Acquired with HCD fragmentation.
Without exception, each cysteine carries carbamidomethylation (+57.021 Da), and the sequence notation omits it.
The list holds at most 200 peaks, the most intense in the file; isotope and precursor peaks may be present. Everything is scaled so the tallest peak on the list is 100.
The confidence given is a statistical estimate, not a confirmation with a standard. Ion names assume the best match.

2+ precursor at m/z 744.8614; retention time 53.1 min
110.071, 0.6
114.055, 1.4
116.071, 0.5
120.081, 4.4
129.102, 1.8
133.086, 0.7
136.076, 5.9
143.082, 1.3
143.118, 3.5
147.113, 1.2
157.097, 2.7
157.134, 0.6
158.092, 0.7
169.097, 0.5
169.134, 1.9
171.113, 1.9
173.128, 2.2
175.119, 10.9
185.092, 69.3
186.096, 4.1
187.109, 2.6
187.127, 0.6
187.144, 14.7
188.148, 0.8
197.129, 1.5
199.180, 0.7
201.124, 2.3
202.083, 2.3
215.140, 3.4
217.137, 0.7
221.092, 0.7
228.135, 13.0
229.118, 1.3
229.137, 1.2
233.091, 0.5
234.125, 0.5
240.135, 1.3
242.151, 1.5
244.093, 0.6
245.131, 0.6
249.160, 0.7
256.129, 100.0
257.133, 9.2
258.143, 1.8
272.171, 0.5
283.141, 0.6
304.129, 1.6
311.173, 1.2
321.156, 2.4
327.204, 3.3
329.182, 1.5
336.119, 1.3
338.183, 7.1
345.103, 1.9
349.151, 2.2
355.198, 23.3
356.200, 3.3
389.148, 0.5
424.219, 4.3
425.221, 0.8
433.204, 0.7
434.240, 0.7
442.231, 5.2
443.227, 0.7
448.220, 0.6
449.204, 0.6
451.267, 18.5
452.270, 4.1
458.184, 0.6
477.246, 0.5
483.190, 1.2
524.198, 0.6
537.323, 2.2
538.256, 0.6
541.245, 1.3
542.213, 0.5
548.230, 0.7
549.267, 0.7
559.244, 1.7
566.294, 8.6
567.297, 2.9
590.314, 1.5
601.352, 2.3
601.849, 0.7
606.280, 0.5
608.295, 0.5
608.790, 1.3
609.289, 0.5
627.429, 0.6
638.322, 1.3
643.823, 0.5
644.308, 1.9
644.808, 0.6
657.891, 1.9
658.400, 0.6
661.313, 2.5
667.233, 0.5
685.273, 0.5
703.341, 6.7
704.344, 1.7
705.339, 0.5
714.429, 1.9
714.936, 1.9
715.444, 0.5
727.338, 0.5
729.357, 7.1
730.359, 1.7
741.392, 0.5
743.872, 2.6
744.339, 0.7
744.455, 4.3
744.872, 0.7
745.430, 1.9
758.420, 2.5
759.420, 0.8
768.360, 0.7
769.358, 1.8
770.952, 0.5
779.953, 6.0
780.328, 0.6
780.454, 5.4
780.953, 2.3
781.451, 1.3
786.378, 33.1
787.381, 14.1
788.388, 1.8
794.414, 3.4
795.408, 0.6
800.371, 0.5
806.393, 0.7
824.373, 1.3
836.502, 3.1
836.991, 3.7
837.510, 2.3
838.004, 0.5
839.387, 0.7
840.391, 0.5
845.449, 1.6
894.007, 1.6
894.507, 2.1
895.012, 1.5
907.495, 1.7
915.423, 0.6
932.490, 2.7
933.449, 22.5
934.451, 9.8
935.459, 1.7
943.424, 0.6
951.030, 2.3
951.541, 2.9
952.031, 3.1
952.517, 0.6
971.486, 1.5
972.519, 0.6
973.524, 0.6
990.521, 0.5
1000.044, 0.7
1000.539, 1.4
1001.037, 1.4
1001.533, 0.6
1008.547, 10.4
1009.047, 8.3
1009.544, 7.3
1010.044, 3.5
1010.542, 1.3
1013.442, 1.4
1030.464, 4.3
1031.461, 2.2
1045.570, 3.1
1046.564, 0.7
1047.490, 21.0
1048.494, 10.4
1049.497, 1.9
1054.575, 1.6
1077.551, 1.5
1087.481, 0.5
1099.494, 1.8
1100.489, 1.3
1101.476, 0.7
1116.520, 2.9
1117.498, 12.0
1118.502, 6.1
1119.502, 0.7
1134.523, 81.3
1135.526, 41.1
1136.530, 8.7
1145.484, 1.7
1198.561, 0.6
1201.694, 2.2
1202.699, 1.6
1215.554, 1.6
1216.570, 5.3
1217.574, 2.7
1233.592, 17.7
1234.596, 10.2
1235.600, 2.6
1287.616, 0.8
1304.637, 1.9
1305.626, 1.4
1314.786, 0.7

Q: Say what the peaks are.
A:
114.055	b1
120.081	immonium F
136.076	immonium Y
143.082	int(AA)
143.118	int(AV-CO)
157.097	a2
158.092	y1-NH3
169.097	int(VS-H2O)
171.113	int(AV)
175.119	y1
185.092	b2
186.096	b2 13C
187.109	int(VS)
201.124	int(DL-CO)
202.083	int(SN)
221.092	int(GY)
228.135	a3
229.118	int(DL)
229.137	a3 13C
240.135	int(AVS-H2O)
242.151	int(AAV)
256.129	b3
257.133	b3 13C
258.143	int(AVS)
321.156	y2-NH3
327.204	a4
329.182	int(AAVS)
336.119	int(GYD)
338.183	y2
349.151	int(SNF)
355.198	b4
356.200	b4 13C
424.219	b5-H2O
425.221	b5-H2O 13C
434.240	y3-NH3
442.231	b5
448.220	int(VSNF)
449.204	int(GYDL)
451.267	y3
452.270	y3 13C
483.190	int(FGYD)
549.267	y4-NH3
566.294	y4
567.297	y4 13C
608.295	y10-H2O++
608.790	y10-NH3++
609.289	y10-NH3++ 13C
644.308	y11-NH3++
644.808	y11-NH3++ 13C
703.341	b7
704.344	b7 13C
729.357	y5
730.359	y5 13C
769.358	y6-NH3
786.378	y6
787.381	y6 13C
788.388	y6 13C2
933.449	y7
934.451	y7 13C
935.459	y7 13C2
1030.464	y8-NH3
1031.461	y8-NH3 13C
1047.490	y8
1048.494	y8 13C
1049.497	y8 13C2
1116.520	y9-H2O
1117.498	y9-NH3
1118.502	y9-NH3 13C
1119.502	y9-NH3 13C2
1134.523	y9
1135.526	y9 13C
1136.530	y9 13C2
1216.570	y10-NH3
1217.574	y10-NH3 13C
1233.592	y10
1234.596	y10 13C
1235.600	y10 13C2
1304.637	y11

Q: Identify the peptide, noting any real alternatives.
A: (+42.01)-AAAVSNFGYDLYR [almost certain]

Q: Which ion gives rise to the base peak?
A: Ion: b3. m/z: 256.129. Corresponds to the first 3 residues (AAA), charge 1+.

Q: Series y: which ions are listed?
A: y1, y2, y3, y4, y5, y6, y7, y8, y9, y10 and y11.

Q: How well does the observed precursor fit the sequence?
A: Computed m/z 744.8595, giving +2.5 ppm error.